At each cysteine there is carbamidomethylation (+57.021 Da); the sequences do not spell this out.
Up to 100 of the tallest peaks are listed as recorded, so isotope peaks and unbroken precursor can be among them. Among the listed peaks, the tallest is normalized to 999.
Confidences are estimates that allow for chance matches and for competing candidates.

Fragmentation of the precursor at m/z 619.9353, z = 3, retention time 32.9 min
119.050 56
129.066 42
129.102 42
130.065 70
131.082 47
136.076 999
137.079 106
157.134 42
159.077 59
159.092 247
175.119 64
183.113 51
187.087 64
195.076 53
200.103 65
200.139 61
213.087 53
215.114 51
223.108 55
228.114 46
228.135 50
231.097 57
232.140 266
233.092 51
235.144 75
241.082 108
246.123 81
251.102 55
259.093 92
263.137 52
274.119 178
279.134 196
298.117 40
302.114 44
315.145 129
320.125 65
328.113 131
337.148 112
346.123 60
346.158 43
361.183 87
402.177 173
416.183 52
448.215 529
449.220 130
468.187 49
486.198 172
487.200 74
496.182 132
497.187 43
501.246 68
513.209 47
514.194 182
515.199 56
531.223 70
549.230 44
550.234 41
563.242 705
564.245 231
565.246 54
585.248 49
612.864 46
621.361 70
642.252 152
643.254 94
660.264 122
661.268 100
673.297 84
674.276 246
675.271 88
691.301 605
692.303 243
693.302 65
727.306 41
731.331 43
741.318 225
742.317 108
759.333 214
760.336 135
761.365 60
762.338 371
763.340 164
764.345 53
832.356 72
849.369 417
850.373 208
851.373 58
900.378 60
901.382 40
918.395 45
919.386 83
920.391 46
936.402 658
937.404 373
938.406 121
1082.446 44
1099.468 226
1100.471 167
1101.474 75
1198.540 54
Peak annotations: internal-SA-CO 131.08, imm. Y 136.08, imm. Y isotope 137.08, internal-SA 159.08, imm. W 159.09, y1 175.12, internal-AQ 200.10, internal-QV-CO 200.14, y2-NH3 215.11, internal-YS-CO 223.11, internal-QV 228.14, a2 231.10, y2 232.14, internal-YS-H2O 233.09, internal-VY-CO 235.14, b2-H2O 241.08, internal-SW-CO 246.12, internal-YS 251.10, b2 259.09, internal-VY 263.14, internal-SW 274.12, internal-WQ 315.15, b3-H2O 328.11, y6-H2O^2+ 337.15, b3 346.12, y6^2+ 346.16, y3 361.18, internal-SWQ 402.18, y8-H2O^2+ 416.18, y4 448.22, y4 isotope 449.22, internal-SWQV 501.25, b4-H2O 514.19, b4-H2O isotope 515.20, internal-ESWQ 531.22, y5 563.24, y5 isotope 564.25, y5 2nd isotope 565.25, b5-H2O 642.25, b5-H2O isotope 643.25, b5 660.26, b5 isotope 661.27, y6-H2O 673.30, y6-NH3 674.28, y6 691.30, y6 isotope 692.30, y6 2nd isotope 693.30, a6 731.33, b6-H2O 741.32, b6-H2O isotope 742.32, b6 759.33, b6 isotope 760.34, y7 762.34, y7 isotope 763.34, y7 2nd isotope 764.35, y8 849.37, y8 isotope 850.37, y8 2nd isotope 851.37, y9-H2O 918.40, y9 936.40, y9 isotope 937.40, y9 2nd isotope 938.41, y10-NH3 1082.45, y10 1099.47, y10 isotope 1100.47, y10 2nd isotope 1101.47, y11 1198.54
Putative peptide: EESWQVYSSAQDSEGR
How sure: high, 99%
Next best: none found
Modifications: none
Chemical formula: C77H112N22O32
Calculated monoisotopic mass: 1856.7813 Da
Mass error: +1.5 ppm
Backbone bonds with an ion: 13 of 15
Residues the ladder does not order: W4-Q5

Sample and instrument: The sample was sourced from Homo sapiens. Dissociation method: HCD.